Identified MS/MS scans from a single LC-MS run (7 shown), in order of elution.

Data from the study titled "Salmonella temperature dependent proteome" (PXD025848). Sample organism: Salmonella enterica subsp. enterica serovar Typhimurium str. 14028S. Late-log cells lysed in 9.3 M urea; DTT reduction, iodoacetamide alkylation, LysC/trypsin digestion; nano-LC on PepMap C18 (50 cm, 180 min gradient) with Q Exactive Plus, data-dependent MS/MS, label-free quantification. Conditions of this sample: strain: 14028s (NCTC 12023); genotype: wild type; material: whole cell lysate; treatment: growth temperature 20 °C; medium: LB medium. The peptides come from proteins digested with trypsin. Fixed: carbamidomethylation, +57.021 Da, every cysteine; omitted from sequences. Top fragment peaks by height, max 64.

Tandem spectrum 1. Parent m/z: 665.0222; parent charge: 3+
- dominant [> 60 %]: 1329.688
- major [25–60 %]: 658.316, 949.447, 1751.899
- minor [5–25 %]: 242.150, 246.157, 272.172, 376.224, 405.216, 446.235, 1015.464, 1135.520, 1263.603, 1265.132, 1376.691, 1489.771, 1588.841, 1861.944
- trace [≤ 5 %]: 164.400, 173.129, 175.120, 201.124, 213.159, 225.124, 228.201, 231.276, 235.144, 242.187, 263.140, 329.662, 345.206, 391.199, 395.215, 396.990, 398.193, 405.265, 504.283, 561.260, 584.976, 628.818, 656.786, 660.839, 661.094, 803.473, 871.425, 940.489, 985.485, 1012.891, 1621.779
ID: IQYVLLKGEPGHPDAEAR
Est. probability: 99%
Error: +1.0 ppm
Matched intensity: 62%
Ions assigned:
175.120  y1
213.159  VL internal
225.124  b2-17
235.144  YV-28 internal
242.150  b2
242.187  LK internal
246.157  y2
263.140  YV internal
329.662  y6^2
376.224  YVL internal
391.199  QYV internal
398.193  y7^2
405.216  b3
446.235  y4
504.283  b4
561.260  y5
658.316  y6
940.489  y17^2
949.447  y9
1135.520  y11
1263.603  y12
1376.691  y13
1489.771  y14
1588.841  y15
1751.899  y16
1861.944  y17-18

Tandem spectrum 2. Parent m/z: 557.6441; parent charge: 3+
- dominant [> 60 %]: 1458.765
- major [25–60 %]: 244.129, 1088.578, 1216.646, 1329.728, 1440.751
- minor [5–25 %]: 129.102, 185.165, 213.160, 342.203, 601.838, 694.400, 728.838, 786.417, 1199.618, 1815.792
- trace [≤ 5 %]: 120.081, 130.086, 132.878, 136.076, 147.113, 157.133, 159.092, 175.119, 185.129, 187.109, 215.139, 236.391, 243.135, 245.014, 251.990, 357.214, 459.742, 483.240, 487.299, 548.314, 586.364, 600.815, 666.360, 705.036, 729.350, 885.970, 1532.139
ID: VIELQGIAGTSAARER
Est. probability: 90%
Error: -0.4 ppm
Matched intensity: 68%
Ions assigned:
157.133  IA-28 internal
175.119  y1
185.129  IA internal
185.165  a2
213.160  b2
215.139  IE-28 internal
243.135  IE internal
342.203  b3
459.742  y9^2
1088.578  y11
1199.618  y12-17
1216.646  y12
1329.728  y13
1440.751  y14-18
1458.765  y14

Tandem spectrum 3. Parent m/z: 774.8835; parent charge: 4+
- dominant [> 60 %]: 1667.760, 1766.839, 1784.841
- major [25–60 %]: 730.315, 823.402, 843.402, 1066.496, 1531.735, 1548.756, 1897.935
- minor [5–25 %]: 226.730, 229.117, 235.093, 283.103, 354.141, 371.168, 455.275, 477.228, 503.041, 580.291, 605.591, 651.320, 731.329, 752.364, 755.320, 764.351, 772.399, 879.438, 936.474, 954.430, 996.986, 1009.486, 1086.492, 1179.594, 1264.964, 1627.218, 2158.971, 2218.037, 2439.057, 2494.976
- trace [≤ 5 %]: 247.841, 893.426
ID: RANLPGYLGNCHSSGTVILDQLGEEHMK
Est. probability: 90%
Error: +4.3 ppm
Matched intensity: 57%
Ions assigned:
229.117  LD internal
455.275  b4
477.228  y8-18^2
730.315  y6
764.351  b14^2
772.399  b7
843.402  y7
954.430  y8-17
1086.492  y9
1548.756  prec^2
1667.760  b16-18
1766.839  b17-18
1784.841  b17
1897.935  b18

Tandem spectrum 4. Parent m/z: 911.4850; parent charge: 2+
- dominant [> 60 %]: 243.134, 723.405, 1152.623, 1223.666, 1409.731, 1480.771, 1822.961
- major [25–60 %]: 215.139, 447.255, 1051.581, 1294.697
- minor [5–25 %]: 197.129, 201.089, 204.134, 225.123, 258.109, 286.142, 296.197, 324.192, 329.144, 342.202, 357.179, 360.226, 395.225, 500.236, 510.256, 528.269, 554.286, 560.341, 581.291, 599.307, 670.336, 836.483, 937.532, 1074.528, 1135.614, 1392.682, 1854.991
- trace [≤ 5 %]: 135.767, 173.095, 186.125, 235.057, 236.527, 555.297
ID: ELVADAATNTIYISGVGK
Est. probability: 99%
Error: +1.9 ppm
Matched intensity: 84%
Ions assigned:
186.125  y2-18
204.134  y2
215.139  a2
225.123  b2-18
243.134  b2
258.109  ADA internal
286.142  VAD internal
324.192  b3-18
329.144  ADAA internal
342.202  b3
357.179  VADA internal
360.226  y4
395.225  b4-18
447.255  y5
510.256  b5-18
528.269  b5
560.341  y6
581.291  b6-18
599.307  b6
670.336  b7
723.405  y7
836.483  y8
937.532  y9
1051.581  y10
1135.614  y11-17
1152.623  y11
1223.666  y12
1294.697  y13
1392.682  y14-17
1409.731  y14
1480.771  y15

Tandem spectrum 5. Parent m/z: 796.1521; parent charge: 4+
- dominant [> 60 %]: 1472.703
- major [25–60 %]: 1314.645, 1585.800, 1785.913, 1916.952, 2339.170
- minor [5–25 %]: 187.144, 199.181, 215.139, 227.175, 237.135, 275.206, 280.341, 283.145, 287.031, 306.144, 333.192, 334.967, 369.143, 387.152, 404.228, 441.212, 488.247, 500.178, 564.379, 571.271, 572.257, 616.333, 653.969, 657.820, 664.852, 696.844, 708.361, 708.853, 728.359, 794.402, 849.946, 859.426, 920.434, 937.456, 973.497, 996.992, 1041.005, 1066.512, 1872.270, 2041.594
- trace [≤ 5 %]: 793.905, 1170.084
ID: LLEQEMVSFLFEGKDVHIEGYTPEDKK
Est. probability: 90%
Error: +3.3 ppm
Matched intensity: 23%
Ions assigned:
199.181  a2
227.175  b2
275.206  y2
369.143  EQE-18 internal
387.152  EQE internal
616.333  y5
708.361  y12^2
920.434  y8-17
937.456  y8
1066.512  y9
1170.084  y20^2
2339.170  y20
Probable co-eluting peptide: TGFYMSLIGTPDEQRVADAWK (3+, m/z 795.72): b3 306.144, y2 333.192, y3 404.228, y11 1314.645, y14 1585.800, y16 1785.913, y17 1916.952

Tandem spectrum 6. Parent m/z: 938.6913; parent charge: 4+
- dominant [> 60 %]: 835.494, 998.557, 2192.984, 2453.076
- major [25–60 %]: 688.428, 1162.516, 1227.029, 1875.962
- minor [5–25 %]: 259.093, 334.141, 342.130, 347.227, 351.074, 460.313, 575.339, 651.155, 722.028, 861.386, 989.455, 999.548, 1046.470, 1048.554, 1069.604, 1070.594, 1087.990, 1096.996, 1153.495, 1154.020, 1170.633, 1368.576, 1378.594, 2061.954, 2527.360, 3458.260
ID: KINTECDSTDGFVITHGTDTMEETAYFLDLTVK
Est. probability: 90%
Error: +2.1 ppm
Matched intensity: 76%
Ions assigned:
259.093  EE internal
347.227  y3
460.313  y4
575.339  y5
688.428  y6
835.494  y7
861.386  b7
998.557  y8
1046.470  b19^2
1069.604  y9
1087.990  b20-18^2
1096.996  b20^2
1153.495  b21-18^2
1154.020  b21-17^2
1162.516  b21^2
1170.633  y10
1227.029  b22^2
1368.576  b12
2192.984  b20
2453.076  b22

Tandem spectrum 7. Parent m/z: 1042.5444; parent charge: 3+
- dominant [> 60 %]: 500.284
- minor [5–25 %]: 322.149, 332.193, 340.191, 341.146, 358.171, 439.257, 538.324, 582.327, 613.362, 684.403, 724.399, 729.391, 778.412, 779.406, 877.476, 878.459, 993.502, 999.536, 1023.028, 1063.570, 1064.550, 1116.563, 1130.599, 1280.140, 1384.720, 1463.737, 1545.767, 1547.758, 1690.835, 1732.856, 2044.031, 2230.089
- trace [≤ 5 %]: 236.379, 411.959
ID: QAGTPLEVVWPKEGGIFWMDSLAIPANAK
Est. probability: 90%
Error: +1.9 ppm
Matched intensity: 71%
Ions assigned:
332.193  y3
341.146  b4-17
358.171  b4
439.257  PLEV internal
500.284  y5
538.324  PLEVV internal
582.327  PKEGGI internal
613.362  y6
684.403  y7
724.399  PLEVVW internal
778.412  b8-18
779.406  b8-17
877.476  b9-18
878.459  b9-17
999.536  y10
1023.028  y19^2
1063.570  b10-18
1064.550  b10-17
1130.599  y11
1384.720  y25^2
1463.737  y13
1690.835  y16